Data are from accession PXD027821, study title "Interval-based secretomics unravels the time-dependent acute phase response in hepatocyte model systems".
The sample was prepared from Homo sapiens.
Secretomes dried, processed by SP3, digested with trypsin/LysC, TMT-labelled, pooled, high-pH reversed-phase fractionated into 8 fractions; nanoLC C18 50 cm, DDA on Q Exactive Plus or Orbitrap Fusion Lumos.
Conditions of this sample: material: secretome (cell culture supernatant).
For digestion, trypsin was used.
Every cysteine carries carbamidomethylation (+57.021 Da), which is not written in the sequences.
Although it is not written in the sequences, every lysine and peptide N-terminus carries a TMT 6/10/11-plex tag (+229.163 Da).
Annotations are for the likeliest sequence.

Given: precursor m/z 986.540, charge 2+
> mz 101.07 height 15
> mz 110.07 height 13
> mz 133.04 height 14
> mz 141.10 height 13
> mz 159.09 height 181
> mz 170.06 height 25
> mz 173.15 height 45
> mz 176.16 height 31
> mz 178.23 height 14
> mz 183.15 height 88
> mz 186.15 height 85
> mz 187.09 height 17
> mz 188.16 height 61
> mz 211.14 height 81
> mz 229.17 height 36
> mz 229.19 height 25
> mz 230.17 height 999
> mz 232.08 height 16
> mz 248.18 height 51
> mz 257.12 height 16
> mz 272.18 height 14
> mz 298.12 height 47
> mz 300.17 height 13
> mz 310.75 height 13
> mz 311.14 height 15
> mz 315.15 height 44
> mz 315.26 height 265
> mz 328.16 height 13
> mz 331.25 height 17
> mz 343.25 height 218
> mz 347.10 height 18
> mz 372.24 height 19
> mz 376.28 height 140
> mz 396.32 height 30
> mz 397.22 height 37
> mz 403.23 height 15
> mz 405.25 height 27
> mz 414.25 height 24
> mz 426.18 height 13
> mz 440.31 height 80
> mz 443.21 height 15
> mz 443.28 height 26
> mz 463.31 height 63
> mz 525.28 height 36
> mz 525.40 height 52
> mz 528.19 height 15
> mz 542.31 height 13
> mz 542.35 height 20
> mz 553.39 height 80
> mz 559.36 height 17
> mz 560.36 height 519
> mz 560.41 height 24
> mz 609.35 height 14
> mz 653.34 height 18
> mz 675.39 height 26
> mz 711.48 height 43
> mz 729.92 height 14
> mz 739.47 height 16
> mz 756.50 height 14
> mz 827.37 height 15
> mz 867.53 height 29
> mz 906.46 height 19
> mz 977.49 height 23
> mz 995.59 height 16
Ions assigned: y1 (376.28) | y2 (463.31) | y3 (560.36) | y4 (675.39) | y6 (906.46) | y7 (977.49) | b1 (343.25) | b2 (440.31) | b3 (553.39) | b4 (739.47) | b5 (867.53) | b6 (995.59) | y3-18 (542.35) | a1 (315.26) | a3 (525.40) | a4 (711.48) | int PL-28 (183.15) | int PL (211.14) | int AC (232.08) | int QQ (257.12) | int LW-28 (272.18) | int LW (300.17) | int WQ (315.15) | int QQA (328.16) | int CAD (347.10) | int PLW (397.22) | int WQQ (443.21) | int PLWQ (525.28) | int PLWQQ (653.34) | immonium W (159.09) | tag ion (230.17)
Shortlist:
1. LPLWQQACADPSK (prob. 99%)
Modifications: only the fixed ones | Calculated monoisotopic mass: 1971.0654 Da | Source protein: BAR/IMD domain-containing adapter protein 2 (BAIAP2, Q9UQB8) | Protein positions: 223-235 | Order taken from the database: C8-A9